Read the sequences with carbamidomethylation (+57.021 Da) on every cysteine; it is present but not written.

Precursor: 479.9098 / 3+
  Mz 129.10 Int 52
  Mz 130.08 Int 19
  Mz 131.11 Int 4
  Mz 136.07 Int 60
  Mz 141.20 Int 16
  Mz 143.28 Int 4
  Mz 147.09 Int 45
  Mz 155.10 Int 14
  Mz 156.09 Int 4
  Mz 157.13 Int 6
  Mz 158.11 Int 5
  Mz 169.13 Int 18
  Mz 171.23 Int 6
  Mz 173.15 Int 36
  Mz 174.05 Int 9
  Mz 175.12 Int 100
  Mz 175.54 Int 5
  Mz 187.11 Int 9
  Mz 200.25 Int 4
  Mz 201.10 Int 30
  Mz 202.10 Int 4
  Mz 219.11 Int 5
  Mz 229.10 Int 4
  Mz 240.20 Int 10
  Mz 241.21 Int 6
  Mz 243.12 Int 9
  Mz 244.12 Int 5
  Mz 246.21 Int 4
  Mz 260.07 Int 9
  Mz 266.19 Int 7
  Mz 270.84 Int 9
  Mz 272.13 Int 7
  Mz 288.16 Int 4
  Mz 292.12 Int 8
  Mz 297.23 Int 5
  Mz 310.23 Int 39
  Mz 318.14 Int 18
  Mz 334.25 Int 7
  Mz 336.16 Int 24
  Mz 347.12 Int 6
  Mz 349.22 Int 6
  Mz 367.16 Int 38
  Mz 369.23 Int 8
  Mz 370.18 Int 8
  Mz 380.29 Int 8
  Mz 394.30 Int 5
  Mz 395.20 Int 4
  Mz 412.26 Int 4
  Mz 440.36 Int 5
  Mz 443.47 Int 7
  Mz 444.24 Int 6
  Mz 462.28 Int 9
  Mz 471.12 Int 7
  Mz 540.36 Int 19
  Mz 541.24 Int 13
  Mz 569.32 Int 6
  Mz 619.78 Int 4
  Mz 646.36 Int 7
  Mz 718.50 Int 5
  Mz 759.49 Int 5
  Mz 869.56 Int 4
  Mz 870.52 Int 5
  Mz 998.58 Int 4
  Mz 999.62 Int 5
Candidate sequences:
- AEPAAEAEEPPAKK - 99%
Chemical formula: C62H100N16O23
Error: -5.0 ppm
Protein: NAD(P)(+)--arginine ADP-ribosyltransferase (AB1Y20_013272, A0AB34IL50)
Protein positions: 138-151
Protein's organism: Prymnesium parvum
Measured neutral mass: 1436.708 Da
Stretches of unproven order: A1-E2, P3-A4, A7-E9, P11-K13
Identified fragments:
y1-H2O: 129.10
y1: 147.09
a2: 173.15
b2: 201.10
y5: 540.36
y5^2: 270.84
b4: 369.23
y4: 443.47
b13^2: 646.36
b6: 569.32
b5: 440.36
y8: 869.56
y9: 998.58

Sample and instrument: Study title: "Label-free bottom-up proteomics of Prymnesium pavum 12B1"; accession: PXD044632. The sample was sourced from Prymnesium parvum. The sample: strain: 12B1; material: lyophilized cell pellet; extract: tryptic peptides (urea/SDS lysate). Digest: trypsin. Instrument: Orbitrap Fusion; fragmentation: HCD. The fragment scans are low resolution (about ±0.5 m/z).